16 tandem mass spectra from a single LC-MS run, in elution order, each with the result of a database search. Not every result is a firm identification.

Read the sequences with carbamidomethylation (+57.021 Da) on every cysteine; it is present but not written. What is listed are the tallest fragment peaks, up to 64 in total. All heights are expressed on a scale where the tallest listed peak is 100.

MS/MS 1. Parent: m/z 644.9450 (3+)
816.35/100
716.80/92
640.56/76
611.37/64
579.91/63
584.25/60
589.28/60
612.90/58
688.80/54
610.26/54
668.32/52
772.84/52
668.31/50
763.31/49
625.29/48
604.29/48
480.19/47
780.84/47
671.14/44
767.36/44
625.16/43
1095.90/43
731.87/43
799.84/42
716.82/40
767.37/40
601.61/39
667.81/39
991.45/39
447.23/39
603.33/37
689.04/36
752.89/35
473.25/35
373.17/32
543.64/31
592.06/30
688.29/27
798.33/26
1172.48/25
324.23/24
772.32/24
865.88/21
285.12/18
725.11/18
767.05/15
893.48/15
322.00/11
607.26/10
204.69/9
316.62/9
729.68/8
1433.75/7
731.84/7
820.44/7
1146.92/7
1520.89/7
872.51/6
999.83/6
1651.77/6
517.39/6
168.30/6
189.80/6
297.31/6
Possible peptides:
#1 DSVAQGTTNVHS[Phospho]SEHAGR	40%
#2 DSVAQGTTNVHSS[Phospho]EHAGR	30%
#3 DSVAQGT[Phospho]TNVHSSEHAGR	15%
#4 DSVAQGTT[Phospho]NVHSSEHAGR	5%
These differ only in where the modification sits.
Ion assignments, taking the likeliest candidate: y12++ (688.29), y13++ (716.80), y14++ (780.84), y15++ (816.35), y16++ (865.88), b4 (373.17), y13-H3PO4++ (667.81), y14-H3PO4++ (731.84), y14-NH3++ (772.32), y15-H3PO4++ (767.36), y13-H3PO4++ isotope (668.31)

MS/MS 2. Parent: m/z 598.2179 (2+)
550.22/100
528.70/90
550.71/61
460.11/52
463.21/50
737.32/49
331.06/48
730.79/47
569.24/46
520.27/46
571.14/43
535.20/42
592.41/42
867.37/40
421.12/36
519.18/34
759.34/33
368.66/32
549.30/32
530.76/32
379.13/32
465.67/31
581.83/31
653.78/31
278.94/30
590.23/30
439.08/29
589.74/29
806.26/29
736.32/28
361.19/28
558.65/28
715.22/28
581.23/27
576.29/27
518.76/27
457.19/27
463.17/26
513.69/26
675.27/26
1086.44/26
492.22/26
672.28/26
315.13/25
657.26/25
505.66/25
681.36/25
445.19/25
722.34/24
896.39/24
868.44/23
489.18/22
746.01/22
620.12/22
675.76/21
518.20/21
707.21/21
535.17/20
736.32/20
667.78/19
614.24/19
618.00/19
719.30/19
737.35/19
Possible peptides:
#1 SY[Phospho]ECLQCR	90%
Ion assignments: y3 (463.21), y4 (576.29), y5 (736.32), y5++ (368.66), b2 (331.06), b3 (460.11), y3-H2O (445.19), b5-H2O (715.22)

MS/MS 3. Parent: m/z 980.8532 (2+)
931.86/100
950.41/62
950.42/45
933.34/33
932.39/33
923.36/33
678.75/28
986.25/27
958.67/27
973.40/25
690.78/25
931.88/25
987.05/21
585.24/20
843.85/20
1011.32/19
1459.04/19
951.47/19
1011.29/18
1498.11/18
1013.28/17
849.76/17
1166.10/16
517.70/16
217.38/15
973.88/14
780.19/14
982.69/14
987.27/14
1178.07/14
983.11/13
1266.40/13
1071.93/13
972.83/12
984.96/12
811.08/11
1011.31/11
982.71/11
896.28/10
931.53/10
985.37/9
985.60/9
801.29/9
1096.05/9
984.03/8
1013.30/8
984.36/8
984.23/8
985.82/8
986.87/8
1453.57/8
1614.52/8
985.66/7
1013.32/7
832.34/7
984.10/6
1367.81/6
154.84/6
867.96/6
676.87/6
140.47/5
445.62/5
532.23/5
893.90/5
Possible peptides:
#1 GRSS[Phospho]NAY[Phospho]DPSQMCAEK	45%
#2 GRS[Phospho]SNAY[Phospho]DPSQMCAEK	35%
#3 GRS[Phospho]S[Phospho]NAYDPSQMCAEK	5%
These differ only in where the modification sits.
Ion assignments, taking the likeliest candidate: y8 (950.41), b7 (896.28), b8 (1011.29), b13 (1614.52), y8-H2O (932.39), b12-H3PO4++ (678.75), prec-H3PO4++ (931.86)

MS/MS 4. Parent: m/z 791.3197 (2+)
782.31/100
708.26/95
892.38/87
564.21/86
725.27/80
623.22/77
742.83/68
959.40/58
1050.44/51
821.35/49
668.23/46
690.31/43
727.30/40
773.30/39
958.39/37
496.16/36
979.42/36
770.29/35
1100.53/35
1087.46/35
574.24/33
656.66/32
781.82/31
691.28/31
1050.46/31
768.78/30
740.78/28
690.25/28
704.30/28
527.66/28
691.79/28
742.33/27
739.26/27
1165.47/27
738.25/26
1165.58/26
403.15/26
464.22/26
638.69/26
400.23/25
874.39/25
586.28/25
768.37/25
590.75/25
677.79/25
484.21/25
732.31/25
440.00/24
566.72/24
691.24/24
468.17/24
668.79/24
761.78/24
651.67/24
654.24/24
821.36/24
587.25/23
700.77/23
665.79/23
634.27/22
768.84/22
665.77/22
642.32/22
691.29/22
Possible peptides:
#1 EASEDASALGSSSY[Phospho]K	99%
Ion assignments: y4 (564.21), y6 (708.26), y7 (821.35), y8 (892.38), y9 (979.42), y10 (1050.46), y11 (1165.47), y13++ (691.28), b7 (690.25), b9 (874.39), y6-NH3 (691.24), y11-H2O++ (574.24), b12-H2O (1087.46), prec-H3PO4++ (742.33), prec-H2O++ (782.31)

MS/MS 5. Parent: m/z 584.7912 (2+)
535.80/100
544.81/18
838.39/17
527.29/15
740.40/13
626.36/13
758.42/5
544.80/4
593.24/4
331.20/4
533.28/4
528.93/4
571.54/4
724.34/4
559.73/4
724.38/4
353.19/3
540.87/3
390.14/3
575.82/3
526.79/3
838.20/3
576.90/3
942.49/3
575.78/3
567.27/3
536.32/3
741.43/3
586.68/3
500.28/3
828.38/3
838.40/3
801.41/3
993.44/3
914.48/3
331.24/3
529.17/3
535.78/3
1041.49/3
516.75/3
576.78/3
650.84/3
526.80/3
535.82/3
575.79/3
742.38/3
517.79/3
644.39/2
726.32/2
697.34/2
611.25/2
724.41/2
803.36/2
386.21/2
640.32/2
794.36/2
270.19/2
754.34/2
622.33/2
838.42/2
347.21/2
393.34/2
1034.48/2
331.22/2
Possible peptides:
#1 RLS[Phospho]SSLNPSK	50%
#2 RLSS[Phospho]SLNPSK	30%
#3 RLSSS[Phospho]LNPSK	15%
These differ only in where the modification sits.
Ion assignments, taking the likeliest candidate: y3 (331.20), b2 (270.19), b5 (611.25), b6 (724.34), b7 (838.39), y8-H3PO4 (801.41), y9-H3PO4 (914.48), b5-H2O (593.24), b6-H3PO4 (626.36), b7-H3PO4 (740.40), prec-H3PO4++ (535.80), prec-H2O++ (575.78)

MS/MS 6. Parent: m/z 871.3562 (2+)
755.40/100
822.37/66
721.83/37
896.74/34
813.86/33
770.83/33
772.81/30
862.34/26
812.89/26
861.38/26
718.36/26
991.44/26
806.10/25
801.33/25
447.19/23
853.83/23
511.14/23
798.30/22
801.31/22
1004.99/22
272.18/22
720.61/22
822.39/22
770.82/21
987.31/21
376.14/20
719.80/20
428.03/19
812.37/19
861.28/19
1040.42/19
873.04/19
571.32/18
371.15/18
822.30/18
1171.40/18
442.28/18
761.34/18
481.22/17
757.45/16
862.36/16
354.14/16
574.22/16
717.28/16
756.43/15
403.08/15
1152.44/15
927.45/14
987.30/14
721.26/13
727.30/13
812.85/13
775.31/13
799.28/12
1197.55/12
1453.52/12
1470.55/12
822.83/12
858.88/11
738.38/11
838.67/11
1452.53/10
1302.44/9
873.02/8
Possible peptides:
#1 NSSSAGS[Phospho]GSGDPSEGLPR	50%
#2 NSSSAGSGS[Phospho]GDPSEGLPR	45%
These differ only in where the modification sits.
Ion assignments, taking the likeliest candidate: y2 (272.18), y4 (442.28), y5 (571.32), y7 (755.40), y9 (927.45), y15++ (727.30), y16++ (770.82), b4 (376.14), b5 (447.19), b11 (987.30), b13 (1171.40), b16 (1470.55), y7-NH3 (738.38), y13-H3PO4 (1197.55), y16-H3PO4++ (721.83), b9-H3PO4 (717.28), b16-H2O (1452.53), b16-NH3 (1453.52), prec-H3PO4++ (822.37), prec-H2O++ (862.34)

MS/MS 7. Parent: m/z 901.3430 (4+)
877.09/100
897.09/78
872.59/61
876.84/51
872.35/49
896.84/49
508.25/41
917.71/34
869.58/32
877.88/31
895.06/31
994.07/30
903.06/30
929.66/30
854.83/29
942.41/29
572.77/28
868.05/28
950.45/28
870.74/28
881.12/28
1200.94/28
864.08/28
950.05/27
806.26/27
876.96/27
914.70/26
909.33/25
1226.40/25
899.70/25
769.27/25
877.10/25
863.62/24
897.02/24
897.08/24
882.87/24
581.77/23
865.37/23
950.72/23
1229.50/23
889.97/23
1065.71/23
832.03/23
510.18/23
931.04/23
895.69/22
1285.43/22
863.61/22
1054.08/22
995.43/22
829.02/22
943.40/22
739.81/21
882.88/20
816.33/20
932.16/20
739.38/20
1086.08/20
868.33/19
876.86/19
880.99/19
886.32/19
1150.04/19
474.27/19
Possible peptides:
#1 EGEET[Phospho]EGSEEDDKENDKT[Phospho]EEM[Oxidation]PNDSVLENK	20%
#2 EGEETEGS[Phospho]EEDDKENDKT[Phospho]EEM[Oxidation]PNDSVLENK	15%
#3 EGEET[Phospho]EGS[Phospho]EEDDKENDKTEEM[Oxidation]PNDSVLENK	10%
#4 EGEET[Phospho]EGSEEDDKENDKTEEM[Oxidation]PNDS[Phospho]VLENK	5%
#5 other	50%
These differ only in where the modification sits.
Ion assignments, taking the likeliest candidate: y9++ (508.25), y10++ (581.77), y14++ (865.37), y23+++ (931.04), y24+++ (950.05), y10-H2O++ (572.77), prec-H3PO4++++ (876.84), prec-H2O++++ (896.84), prec-NH3++++ (897.08), prec-H3PO4++++ isotope (877.09), prec-H2O++++ isotope (897.09)

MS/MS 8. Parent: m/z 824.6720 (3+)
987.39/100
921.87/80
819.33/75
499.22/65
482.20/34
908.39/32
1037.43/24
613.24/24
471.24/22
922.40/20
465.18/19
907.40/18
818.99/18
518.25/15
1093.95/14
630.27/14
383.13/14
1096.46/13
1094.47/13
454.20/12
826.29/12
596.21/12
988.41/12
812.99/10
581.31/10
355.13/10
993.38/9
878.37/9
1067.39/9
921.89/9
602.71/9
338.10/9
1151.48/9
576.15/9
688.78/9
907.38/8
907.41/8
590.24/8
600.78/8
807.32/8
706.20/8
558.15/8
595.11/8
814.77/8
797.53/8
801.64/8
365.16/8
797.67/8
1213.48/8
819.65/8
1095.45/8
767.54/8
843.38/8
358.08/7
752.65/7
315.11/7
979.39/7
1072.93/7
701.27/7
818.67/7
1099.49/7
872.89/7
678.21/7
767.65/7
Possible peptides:
#1 GNNNVMSNY[Phospho]EAYKPSTGAM[Oxidation]GDR	60%
#2 GNNNVMSNYEAY[Phospho]KPSTGAM[Oxidation]GDR	30%
These differ only in where the modification sits.
Ion assignments, taking the likeliest candidate: y9 (907.40), y9++ (454.20), y10++ (518.25), y15++ (878.37), y16++ (921.87), y17++ (987.39), y19++ (1093.95), y20+++ (767.65), b5 (499.22), b6 (630.27), b4-NH3 (383.13), b5-NH3 (482.20), b6-NH3 (613.24), prec-H2O+++ (818.67), prec-NH3+++ (818.99), internal NY[Phospho] (358.08), internal MSNY[Phospho] (576.15)

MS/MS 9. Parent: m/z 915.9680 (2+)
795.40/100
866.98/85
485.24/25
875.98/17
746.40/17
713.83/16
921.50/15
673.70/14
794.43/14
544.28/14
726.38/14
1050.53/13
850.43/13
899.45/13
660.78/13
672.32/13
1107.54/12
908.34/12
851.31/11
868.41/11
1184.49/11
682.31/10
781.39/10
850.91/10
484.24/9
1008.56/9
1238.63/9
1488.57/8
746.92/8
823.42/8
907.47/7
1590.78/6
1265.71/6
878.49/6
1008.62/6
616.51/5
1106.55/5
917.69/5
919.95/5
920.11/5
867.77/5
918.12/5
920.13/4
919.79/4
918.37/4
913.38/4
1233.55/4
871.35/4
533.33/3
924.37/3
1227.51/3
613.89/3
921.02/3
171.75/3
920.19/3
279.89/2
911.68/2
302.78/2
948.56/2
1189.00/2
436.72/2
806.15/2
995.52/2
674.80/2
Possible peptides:
#1 IQPEEKPVEVS[Phospho]PAVTK	55%
#2 IQPEEKPVEVSPAVT[Phospho]K	30%
These differ only in where the modification sits.
Ion assignments, taking the likeliest candidate: y6 (682.31), y7 (781.39), y10 (1106.55), y14++ (795.40), b8 (921.50), b9 (1050.53), y10-H3PO4 (1008.56), y12-H3PO4 (1265.71), y14-H3PO4++ (746.40), y15-H2O++ (850.43), y15-NH3++ (850.91), prec-H3PO4++ (866.98), internal PEEK (484.24)

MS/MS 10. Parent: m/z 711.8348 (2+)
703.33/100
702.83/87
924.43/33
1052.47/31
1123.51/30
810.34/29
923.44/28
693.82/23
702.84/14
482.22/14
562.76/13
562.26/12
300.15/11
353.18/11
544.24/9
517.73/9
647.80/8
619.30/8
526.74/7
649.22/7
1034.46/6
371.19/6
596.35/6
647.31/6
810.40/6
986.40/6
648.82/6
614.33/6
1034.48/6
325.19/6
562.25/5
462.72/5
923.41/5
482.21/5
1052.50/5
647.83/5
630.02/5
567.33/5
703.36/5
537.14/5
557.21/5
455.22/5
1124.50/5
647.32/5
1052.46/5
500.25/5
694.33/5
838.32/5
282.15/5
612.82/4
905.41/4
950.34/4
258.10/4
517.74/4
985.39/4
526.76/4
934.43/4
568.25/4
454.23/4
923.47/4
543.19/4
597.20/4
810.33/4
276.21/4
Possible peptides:
#1 EGLAELY[Phospho]EYKK	85%
#2 EGLAELYEY[Phospho]KK	15%
These differ only in where the modification sits.
Ion assignments, taking the likeliest candidate: y5 (810.34), y6 (923.44), y7 (1052.47), y7++ (526.74), y8 (1123.51), y8++ (562.26), y10++ (647.31), b3 (300.15), b4 (371.19), b8 (985.39), y6-H2O (905.41), y7-H2O (1034.46), y7-H2O++ (517.73), b4-H2O (353.18), b5-H2O (482.22), prec-H2O++ (702.83), prec-NH3++ (703.33), internal AELY[Phospho] (557.21), internal LY[Phospho]EY (649.22), y8++ isotope (562.76), y10++ isotope (647.80)

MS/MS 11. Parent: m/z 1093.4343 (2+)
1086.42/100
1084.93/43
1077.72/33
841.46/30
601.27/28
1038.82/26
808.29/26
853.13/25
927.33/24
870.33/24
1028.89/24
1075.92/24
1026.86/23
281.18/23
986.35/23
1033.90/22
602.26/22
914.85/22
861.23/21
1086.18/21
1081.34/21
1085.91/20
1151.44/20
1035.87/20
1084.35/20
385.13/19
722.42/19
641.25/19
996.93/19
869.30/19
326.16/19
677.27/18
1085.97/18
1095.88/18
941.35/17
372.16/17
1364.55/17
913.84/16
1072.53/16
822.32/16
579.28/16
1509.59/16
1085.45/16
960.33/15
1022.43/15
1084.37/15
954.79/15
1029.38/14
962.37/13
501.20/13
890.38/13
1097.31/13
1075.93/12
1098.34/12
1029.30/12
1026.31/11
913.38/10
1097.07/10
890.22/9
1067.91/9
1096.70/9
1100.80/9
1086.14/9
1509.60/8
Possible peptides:
#1 EMVEGMGGTQSEQY[Phospho]QEFR	85%
#2 other	15%
Ion assignments: y4 (579.28), y5 (822.32), y12 (1509.60), y15++ (913.84), y17++ (1028.89), b6 (677.27), b13 (1364.55), prec-NH3++ (1084.93)

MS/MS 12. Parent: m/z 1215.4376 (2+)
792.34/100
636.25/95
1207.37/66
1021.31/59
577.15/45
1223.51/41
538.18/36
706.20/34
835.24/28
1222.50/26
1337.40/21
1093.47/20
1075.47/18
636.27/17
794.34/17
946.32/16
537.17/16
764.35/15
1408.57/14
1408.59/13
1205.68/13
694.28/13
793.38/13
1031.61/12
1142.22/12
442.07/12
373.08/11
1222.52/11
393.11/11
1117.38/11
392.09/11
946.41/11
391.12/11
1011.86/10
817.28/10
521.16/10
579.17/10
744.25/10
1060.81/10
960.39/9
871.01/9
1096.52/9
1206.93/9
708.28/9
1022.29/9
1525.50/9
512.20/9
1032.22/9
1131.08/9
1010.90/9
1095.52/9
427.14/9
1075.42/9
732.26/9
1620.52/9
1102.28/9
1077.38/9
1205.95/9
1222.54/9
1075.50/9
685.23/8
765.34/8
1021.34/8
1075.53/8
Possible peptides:
#1 DYEEVGVDSVEGEGEEEGEEY[Phospho] with an M+1 precursor	90%
Ion assignments: y4 (577.15), y5 (706.20), y6 (835.24), y8 (1021.31), y10 (1207.37), b5 (636.25), b7 (792.34), b10 (1093.47), b11 (1222.52), b13 (1408.57), y2-H2O (373.08), b10-H2O (1075.47), a7 (764.35), b11 isotope (1223.51)

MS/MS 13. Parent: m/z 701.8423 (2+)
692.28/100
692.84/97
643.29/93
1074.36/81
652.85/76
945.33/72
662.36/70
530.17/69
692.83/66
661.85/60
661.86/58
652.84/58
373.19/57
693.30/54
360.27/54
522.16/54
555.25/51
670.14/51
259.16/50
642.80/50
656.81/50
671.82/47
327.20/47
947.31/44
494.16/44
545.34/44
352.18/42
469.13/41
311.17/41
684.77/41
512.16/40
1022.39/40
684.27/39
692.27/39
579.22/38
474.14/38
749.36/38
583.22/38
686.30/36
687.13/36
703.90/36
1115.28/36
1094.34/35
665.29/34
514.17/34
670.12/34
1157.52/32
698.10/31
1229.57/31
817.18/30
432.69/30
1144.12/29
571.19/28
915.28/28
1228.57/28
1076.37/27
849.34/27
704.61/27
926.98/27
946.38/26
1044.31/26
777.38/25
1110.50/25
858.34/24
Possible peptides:
#1 TRDEY[Phospho]LSLVAR	90%
Ion assignments: y5 (545.34), b3 (373.19), b6 (858.34), b9 (1157.52), b10 (1228.57), y10-NH3++ (642.80), prec-H3PO4++ (652.85), prec-H2O++ (692.83), b10 isotope (1229.57)

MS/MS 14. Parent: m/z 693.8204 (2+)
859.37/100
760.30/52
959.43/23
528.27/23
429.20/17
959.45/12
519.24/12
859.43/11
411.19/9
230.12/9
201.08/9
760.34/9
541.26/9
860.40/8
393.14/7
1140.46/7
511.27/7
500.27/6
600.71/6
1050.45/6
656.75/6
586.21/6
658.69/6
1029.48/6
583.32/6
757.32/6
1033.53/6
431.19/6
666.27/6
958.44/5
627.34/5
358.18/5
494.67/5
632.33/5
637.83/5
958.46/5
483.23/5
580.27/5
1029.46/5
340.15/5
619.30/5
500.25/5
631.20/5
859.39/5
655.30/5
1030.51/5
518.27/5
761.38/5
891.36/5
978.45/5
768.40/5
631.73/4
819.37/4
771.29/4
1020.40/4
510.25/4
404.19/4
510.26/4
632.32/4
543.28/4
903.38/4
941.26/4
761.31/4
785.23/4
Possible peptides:
#1 EVEAVVY[Phospho]LGDGR	90%
Ion assignments: y4 (404.19), y6 (760.30), y7 (859.37), y8 (958.44), y9 (1029.48), b4 (429.20), b5 (528.27), b6 (627.34), y5-NH3 (500.25), b4-H2O (411.19), b5-H2O (510.26)

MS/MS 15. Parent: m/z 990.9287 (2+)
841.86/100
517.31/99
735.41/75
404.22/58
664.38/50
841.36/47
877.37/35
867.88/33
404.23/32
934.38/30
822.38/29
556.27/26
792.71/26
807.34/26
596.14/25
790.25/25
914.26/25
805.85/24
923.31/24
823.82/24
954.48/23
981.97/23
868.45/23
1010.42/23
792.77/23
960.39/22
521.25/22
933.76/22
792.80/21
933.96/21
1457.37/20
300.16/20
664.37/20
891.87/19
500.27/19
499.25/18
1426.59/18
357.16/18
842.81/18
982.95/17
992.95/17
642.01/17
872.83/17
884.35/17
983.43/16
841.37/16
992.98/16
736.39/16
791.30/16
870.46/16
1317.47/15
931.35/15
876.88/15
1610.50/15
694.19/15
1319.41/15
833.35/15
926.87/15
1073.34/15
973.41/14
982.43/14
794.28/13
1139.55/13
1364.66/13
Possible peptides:
#1 EVAAQGNDYS[Phospho]MAFLTQR	85%
#2 EVAAQGNDY[Phospho]SMAFLTQR	10%
These differ only in where the modification sits.
Ion assignments, taking the likeliest candidate: y3 (404.22), y4 (517.31), y5 (664.38), y6 (735.41), y13++ (805.85), y14++ (841.36), y15++ (876.88), b3 (300.16), b5 (499.25), b6 (556.27), b12 (1317.47), y15-H2O++ (867.88), prec-NH3++ (982.43)

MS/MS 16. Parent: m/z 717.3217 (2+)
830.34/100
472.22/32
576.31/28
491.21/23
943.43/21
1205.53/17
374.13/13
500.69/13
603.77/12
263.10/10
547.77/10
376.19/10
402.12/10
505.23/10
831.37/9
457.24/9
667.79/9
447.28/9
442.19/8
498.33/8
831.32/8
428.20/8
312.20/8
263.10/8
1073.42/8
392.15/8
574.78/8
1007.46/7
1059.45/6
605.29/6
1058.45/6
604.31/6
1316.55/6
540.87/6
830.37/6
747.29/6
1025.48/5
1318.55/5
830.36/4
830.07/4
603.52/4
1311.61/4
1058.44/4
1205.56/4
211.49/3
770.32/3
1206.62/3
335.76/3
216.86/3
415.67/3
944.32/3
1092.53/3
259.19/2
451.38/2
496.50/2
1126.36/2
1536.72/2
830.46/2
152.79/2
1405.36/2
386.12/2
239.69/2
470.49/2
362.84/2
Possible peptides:
#1 VEFDLPEY[Phospho]SVR	99%
Ion assignments: y6 (830.34), y7 (943.43), y7++ (472.22), y8 (1058.45), y9 (1205.53), y10++ (667.79), b3 (376.19), b4 (491.21), b8 (1073.42), y10-H2O (1316.55), internal FD (263.10), internal EFD (392.15), internal EFDL (505.23), y8 isotope (1059.45)

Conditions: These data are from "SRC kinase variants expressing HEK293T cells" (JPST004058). The sample was sourced from Homo sapiens. Sample details: strain: HEK293T; material: cell lysate; extract: TiO2 phosphopeptide enrichment. The enzyme used for digestion was trypsin.